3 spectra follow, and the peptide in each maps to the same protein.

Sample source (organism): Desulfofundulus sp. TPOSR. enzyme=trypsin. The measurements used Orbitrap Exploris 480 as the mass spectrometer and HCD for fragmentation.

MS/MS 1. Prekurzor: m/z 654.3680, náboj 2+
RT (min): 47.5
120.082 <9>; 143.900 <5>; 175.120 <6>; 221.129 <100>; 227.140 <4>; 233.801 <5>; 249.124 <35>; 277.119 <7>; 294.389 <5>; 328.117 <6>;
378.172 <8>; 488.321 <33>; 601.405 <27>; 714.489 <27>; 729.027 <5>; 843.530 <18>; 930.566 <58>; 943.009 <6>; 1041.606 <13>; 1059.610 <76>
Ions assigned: [(120.082, "immonium F"), (175.120, "y(1)"), (221.129, "a(2)"), (249.124, "b(2)"), (277.119, "FE internal"), (378.172, "b(3)"), (488.321, "y(4)"), (601.405, "y(5)"), (714.489, "y(6)"), (843.530, "y(7)"), (930.566, "y(8)"), (1041.606, "y(9)-H2O"), (1059.610, "y(9)")]
Leading candidate: TFESELISIIR
How sure: near certain, 99%

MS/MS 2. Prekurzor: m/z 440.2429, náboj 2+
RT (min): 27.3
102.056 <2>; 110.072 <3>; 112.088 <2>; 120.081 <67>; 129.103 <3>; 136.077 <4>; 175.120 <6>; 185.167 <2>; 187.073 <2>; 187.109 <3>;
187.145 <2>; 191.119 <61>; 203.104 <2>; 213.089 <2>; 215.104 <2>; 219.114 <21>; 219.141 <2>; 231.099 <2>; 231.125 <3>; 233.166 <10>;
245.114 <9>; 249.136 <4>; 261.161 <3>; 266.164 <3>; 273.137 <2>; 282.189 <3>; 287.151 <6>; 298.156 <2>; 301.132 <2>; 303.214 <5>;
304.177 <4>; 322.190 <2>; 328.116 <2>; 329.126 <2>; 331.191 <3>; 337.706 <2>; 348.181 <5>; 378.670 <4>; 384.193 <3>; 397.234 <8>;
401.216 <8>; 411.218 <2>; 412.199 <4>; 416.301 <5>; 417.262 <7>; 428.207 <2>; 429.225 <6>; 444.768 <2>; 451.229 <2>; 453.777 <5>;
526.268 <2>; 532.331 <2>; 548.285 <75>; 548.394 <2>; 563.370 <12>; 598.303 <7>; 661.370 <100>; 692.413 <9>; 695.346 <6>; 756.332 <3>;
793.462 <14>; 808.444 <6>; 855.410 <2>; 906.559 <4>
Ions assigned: [(102.056, "immonium E"), (112.088, "immonium R-NH3"), (120.081, "immonium F"), (191.119, "a(2)"), (219.114, "b(2)"), (233.166, "FI-CO internal"), (245.114, "y(2)"), (261.161, "FI internal"), (304.177, "FR internal"), (331.191, "y(5)^2"), (384.193, "y(3)-NH3"), (401.216, "y(3)"), (417.262, "IFR internal"), (548.285, "y(4)"), (661.370, "y(5)"), (808.444, "y(6)")]
Leading candidate: AFIFRPE
How sure: near certain, 98%

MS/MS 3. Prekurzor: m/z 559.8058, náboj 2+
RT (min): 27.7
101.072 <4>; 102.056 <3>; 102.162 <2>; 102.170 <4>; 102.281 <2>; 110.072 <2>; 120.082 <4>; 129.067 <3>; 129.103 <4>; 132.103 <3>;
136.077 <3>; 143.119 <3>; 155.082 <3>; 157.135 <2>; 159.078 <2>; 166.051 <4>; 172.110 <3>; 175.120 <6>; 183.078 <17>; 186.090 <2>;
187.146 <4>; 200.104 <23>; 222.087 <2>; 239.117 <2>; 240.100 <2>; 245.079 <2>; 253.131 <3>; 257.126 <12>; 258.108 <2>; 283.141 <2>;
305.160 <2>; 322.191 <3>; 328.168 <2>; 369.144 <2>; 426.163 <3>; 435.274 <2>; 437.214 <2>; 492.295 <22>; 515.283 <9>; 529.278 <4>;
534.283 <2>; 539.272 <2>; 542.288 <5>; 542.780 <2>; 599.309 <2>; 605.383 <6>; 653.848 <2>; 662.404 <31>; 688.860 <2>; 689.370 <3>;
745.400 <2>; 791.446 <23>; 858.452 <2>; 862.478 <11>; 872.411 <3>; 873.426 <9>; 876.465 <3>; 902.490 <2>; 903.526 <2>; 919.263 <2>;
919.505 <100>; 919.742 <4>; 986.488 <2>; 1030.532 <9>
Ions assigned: [(101.072, "immonium Q"), (102.056, "immonium E"), (120.082, "immonium F"), (129.067, "GA internal"), (172.110, "a(2)"), (175.120, "y(1)"), (183.078, "b(2)-NH3"), (186.090, "QG internal"), (200.104, "b(2)"), (239.117, "b(3)-H2O"), (240.100, "b(3)-NH3"), (257.126, "b(3)"), (258.108, "GAE internal"), (305.160, "y(2)-NH3"), (322.191, "y(2)"), (435.274, "y(3)"), (492.295, "y(4)"), (515.283, "y(10)-H2O^2"), (605.383, "y(5)"), (662.404, "y(6)"), (791.446, "y(7)"), (862.478, "y(8)"), (919.505, "y(9)"), (1030.532, "y(10)-NH3")]
Leading candidate: AQGAEGIGLFR
How sure: near certain, 99%

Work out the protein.
Phosphoenolpyruvate-protein phosphotransferase (SAMN02745219_02478, A0A1M6J0X3, Desulfofundulus thermosubterraneus).

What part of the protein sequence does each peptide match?
AFIFRPE (16-22), TFESELISIIR (84-94), AQGAEGIGLFR (285-295).

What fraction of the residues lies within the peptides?
In residues: 29 of 575, or 5%.